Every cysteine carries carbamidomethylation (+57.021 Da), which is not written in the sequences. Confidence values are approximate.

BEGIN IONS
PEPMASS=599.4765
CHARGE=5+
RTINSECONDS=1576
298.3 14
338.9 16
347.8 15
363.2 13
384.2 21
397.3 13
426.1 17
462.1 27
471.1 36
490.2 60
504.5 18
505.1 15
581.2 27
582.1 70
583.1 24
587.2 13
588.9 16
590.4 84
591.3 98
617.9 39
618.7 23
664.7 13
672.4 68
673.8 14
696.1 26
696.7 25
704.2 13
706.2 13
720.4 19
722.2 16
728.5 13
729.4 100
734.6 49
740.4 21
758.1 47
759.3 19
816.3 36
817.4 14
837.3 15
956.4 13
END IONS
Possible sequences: none found

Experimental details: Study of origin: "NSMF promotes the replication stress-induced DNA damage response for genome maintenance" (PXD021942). The sample was taken from Homo sapiens. Sample details: strain: HEK293T; material: cell lysate; extract: FLAG-M2 immunoprecipitation, in-gel digest. For digestion, trypsin was used. These are CID spectra acquired on Orbitrap Fusion Lumos. Fragment tolerance: 0.5 m/z.